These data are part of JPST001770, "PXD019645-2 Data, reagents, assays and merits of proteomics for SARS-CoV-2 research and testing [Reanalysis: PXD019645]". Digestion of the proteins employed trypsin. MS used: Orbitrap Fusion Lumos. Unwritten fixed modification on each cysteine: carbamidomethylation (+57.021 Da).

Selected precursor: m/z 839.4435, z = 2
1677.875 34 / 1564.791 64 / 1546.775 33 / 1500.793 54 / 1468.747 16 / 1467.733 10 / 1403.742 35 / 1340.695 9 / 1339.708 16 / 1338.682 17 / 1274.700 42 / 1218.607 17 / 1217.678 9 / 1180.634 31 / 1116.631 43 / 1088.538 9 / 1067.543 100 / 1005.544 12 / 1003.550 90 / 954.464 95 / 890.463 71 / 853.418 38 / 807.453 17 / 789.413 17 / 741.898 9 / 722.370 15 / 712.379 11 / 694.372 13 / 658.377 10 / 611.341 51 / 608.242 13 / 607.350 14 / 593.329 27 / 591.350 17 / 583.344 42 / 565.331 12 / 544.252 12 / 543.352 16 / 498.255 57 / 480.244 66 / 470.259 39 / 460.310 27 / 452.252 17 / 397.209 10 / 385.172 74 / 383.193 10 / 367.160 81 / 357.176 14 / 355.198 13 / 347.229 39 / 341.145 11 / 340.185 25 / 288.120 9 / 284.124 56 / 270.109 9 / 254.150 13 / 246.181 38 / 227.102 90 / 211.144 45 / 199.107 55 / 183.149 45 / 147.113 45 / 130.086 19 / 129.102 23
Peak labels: 147.113 y1 +K; 246.181 y2 +V; 347.229 y3 +T; 460.310 y4 +L; 607.350 y5 +M(+15.99); 722.370 y6 +D; 853.418 y7 +M; 954.464 y8 +T; 1067.543 y9 +L; 1180.634 y10 +I; 1338.682 y12 +GT; 1467.733 y13 +E; 1564.791 y14 +P; 211.144 b2 +IP; 340.185 b3 +E; 397.209 b4 +G; 498.255 b5 +T; 611.341 b6 +I; 129.102 y1-H2O; 130.086 y1-NH3; 543.352 y5-CH4SO; 658.377 y6-CH4SO; 789.413 y7-CH4SO; 890.463 y8-CH4SO; 1003.550 y9-CH4SO; 1116.631 y10-CH4SO; 1217.678 y11-CH4SO; 1274.700 y12-CH4SO; 1403.742 y13-CH4SO; 1500.793 y14-CH4SO; 1546.775 y14-H2O; 480.244 b5-H2O; 593.329 b6-H2O; 807.453 b8-H2O; 183.149 a2; 470.259 a5; 583.344 a6; 1677.875 p; 199.107 internal PE-CO; 227.102 internal PE; 270.109 internal EGT-H2O; 284.124 internal PEG; 288.120 internal EGT; 385.172 internal PEGT; 1468.747 y13 M+1
Best match: IPEGTILTMDM(+15.99)LTVK [0.95]
Chemical formula: C73H128N16O24S2 | Mass error: -0.3 ppm | Explained intensity: 85% | Measured neutral mass: 1676.872 Da | Stretches of unproven order: none